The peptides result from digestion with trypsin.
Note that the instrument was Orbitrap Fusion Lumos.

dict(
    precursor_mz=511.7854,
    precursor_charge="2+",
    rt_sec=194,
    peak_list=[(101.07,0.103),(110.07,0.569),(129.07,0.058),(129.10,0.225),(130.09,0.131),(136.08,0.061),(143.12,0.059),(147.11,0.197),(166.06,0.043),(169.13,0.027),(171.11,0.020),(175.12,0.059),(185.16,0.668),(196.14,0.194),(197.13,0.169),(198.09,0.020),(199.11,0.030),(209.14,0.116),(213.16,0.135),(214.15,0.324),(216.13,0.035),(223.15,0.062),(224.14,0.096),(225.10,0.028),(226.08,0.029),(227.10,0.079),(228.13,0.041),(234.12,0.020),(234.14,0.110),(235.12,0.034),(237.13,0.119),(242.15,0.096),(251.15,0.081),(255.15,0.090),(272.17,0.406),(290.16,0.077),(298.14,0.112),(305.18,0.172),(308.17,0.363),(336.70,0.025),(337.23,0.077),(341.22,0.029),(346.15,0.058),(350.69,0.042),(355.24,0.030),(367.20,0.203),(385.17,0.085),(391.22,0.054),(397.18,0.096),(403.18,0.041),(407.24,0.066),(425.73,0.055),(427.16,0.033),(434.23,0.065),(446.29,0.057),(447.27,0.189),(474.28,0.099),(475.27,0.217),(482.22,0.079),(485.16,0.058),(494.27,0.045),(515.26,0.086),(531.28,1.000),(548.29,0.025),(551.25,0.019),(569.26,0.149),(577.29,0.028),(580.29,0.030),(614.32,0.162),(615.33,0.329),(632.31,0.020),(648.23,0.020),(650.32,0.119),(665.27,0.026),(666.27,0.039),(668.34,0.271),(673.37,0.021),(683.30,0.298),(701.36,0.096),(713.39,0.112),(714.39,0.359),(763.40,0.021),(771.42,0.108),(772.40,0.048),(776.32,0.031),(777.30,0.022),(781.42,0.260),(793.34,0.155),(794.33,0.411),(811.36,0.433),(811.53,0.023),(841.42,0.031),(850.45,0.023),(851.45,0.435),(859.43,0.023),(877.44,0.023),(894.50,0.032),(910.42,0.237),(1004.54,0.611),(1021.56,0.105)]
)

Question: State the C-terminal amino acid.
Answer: Lysine, i.e. K.

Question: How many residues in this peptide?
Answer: It has 9 residues.

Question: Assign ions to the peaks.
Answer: y5+ at 531.28, H immonium at 110.07, a2+ at 214.15, y6+ at 668.34, y7+ at 781.42, y1-H2O+ at 129.10, b4-NH3+ at 475.27, y1+ at 147.11, y3+ at 305.18, y1-NH3+ at 130.09, y6-H2O+ at 650.32, internal PEA at 298.14, y2+ at 234.14, b7-H2O+ at 771.42, a1+ at 101.07, b4-H2O+ at 474.28, b6-NH3+ at 701.36, b2-H2O+ at 224.14, b2+ at 242.15, internal PEAS at 385.17, b3-H2O+ at 337.23, y4+ at 434.23, b7-NH3+ at 772.40, b6-H2O++ at 350.69, y2-H2O+ at 216.13, y8+ at 894.50, b3+ at 355.24, b8-NH3+ at 859.43, y7-H2O+ at 763.40

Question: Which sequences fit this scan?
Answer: {"QILHPEASK": "99%"}
Probably co-isolated: AVHVVNEPR [z=2] - b2+ at 171.11, y1+ at 175.12, y2+ at 272.17, b3+ at 308.17, b4+ at 407.24, y4+ at 515.26, y5+ at 614.32, y6+ at 713.39, y7+ at 850.45